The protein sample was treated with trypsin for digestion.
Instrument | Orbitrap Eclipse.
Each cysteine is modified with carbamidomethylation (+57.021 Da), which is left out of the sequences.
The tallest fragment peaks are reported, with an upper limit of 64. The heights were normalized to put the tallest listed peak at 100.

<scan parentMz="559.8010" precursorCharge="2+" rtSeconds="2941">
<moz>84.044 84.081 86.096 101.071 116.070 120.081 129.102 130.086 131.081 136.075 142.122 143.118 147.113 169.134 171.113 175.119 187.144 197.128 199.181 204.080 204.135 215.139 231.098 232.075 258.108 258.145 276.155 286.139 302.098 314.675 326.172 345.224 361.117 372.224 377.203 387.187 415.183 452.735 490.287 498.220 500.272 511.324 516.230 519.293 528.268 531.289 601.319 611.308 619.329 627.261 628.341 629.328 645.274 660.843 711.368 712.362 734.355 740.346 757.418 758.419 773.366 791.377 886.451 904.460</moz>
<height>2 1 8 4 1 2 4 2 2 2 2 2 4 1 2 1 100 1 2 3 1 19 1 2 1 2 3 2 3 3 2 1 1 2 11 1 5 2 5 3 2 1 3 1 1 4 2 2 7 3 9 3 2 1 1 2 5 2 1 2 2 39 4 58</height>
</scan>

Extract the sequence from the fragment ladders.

Given a precursor m/z of 559.8010 and a charge of 2+, the neutral mass equals 1117.587 Da.

Starting from water plus a proton (19.018), the y series reads from the C-terminus:
y1 147.113: +128.095 = K
y2 276.155: +129.042 = E
y3 377.203: +101.048 = T
y4 490.287: +113.084 = L/I
y5 619.329: +129.042 = E
y6 734.355: +115.026 = D
y7 791.377: +57.022 = G
y8 904.460: +113.083 = L/I
From the end of the y ladder to the whole peptide (MH+): 214.13 = a gap consistent with L/I + T

b ladder from the N-terminus, baseline proton = 1.007:
b2 215.139: +214.132 = a gap consistent with L/I + T
b? 500.272: +285.133 = a gap consistent with E + R, or V + W

So far the sequence reads <214.132>LGDELTEK, with masses in place of the unread parts. L is written for L/I.

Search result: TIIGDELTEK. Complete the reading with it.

214.132: TI, 214.132 by calculation
The peptide's calculated mass is 1117.587 Da.

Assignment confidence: 0.99
Fragment matches: 187.14 (a2); 904.46 (y8); 791.38 (y7); 215.14 (b2); 377.20 (y3); 86.10 (Imm-L/I); 619.33 (y5); 490.29 (y4); 734.36 (y6); 415.18 (IGDE internal); 147.11 (y1); 886.45 (y8-H2O); 129.10 (y1-H2O); 302.10 (GDE internal); 276.16 (y2); 500.27 (b5); 611.31 (b6-H2O); 143.12 (IG-CO internal); 601.32 (y5-H2O); 84.04 (Imm-E-H2O); 258.15 (y2-H2O); 452.74 (y8++); 286.14 (IGD internal); 171.11 (IG internal); 130.09 (y1-NH3); 773.37 (y7-H2O); 84.08 (Imm-K-NH3); 231.10 (TE internal); 197.13 (b2-H2O); 387.19 (y7-H2O++)